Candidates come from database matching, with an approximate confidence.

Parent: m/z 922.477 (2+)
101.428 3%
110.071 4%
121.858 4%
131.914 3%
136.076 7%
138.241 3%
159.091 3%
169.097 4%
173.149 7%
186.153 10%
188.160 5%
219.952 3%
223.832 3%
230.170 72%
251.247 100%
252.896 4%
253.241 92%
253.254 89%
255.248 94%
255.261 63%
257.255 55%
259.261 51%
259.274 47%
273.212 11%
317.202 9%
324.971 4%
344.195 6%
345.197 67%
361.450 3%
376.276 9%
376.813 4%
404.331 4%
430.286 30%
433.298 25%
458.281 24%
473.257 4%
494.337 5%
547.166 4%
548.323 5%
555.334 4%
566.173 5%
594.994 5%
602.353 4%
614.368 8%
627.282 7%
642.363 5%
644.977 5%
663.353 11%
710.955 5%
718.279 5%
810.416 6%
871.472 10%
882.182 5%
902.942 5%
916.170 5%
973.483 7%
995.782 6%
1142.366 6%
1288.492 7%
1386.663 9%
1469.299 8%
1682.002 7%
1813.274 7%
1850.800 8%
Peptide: [+229.1629]-DLPSTQYFDDGK[+229.1629] - 99%
PTMs: a TMT 6/10/11-plex tag on the N-terminus and a TMT 6/10/11-plex tag on K12
Chemical formula: C77[13C]8H128N16[15N]2O27
Calculated mass: 1842.9405 Da
Intensity explained: 28%
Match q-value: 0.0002
From protein: Uncharacterized protein (MGAL_10B008643, A0A8B6CSX2)
Residues whose order the peaks leave open: T5-Q6
Peak annotations:
  230.170 intact tag
  345.197 b_1
  430.286 a_2
  433.298 y_2
  458.281 b_2
  663.353 y_4
  871.472 b_6
  1386.663 y_10
  376.276 y_1
  317.202 a_1
  614.368 a_4
  136.076 Y immonium
  973.483 y_6
  810.416 y_5
  548.323 y_3
  642.363 b_4
  555.334 b_3

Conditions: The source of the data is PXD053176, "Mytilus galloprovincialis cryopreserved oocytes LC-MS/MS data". Taxonomy: Mytilus galloprovincialis. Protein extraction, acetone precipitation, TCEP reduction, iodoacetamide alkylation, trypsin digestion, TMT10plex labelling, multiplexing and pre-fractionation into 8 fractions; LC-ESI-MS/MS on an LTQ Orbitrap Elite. Conditions of this sample: material: oocytes; multiplexed conditions: seawater control, DMSO 1.5 M, ethylene glycol 1.5 M, each cryoprotectant with flash freezing or monitored slow freezing; fraction: 3. Protein digestion was performed with trypsin. The data come from LTQ Orbitrap Elite.